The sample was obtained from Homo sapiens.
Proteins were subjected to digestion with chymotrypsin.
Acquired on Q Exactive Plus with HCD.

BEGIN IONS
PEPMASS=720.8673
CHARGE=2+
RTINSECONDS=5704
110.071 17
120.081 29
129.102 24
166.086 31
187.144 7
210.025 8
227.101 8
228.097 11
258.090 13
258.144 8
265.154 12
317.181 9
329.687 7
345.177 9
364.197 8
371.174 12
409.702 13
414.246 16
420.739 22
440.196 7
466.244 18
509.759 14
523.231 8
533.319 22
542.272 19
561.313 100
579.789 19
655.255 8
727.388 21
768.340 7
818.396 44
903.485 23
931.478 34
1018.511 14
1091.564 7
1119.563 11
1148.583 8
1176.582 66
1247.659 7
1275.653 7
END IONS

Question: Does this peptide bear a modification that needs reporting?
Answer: Yes - carbamidomethylation on C7.

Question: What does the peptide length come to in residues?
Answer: It has 13 residues.

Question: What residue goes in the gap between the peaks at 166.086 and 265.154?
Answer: A difference of 99.068 is observed; it matches valine (V), residue mass 99.068.

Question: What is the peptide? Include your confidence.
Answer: {"RSVAFPC(+57.02)ISTGVF": "secure"}

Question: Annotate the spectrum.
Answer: 561.313 b5, 1176.582 b11, 818.396 b7, 931.478 b8, 166.086 y1, 120.081 Imm-F, 903.485 a8, 533.319 a5, 579.789 b11-H2O²⁺, 466.244 b8²⁺, 414.246 b4, 509.759 b9²⁺, 1018.511 b9, 258.090 int PC(+57.02), 409.702 b7²⁺, 371.174 int PC(+57.02)I, 265.154 y2, 1119.563 b10, 345.177 int STGV, 1148.583 a11, 258.144 int SVA, 329.687 b6²⁺, 1091.564 a10, 1247.659 a12, 1275.653 b12

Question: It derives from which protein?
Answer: ADP-ribose glycohydrolase MACROD1 (MACROD1, Q9BQ69), residues 260 to 272.

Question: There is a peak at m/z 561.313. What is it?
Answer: m/z: 561.313 | Ion: b5 | Description: the first 5 residues (RSVAF), charge 1+

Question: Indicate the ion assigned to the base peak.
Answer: You are looking at b5 at m/z 561.313, which corresponds to the first 5 residues (RSVAF), charge 1+.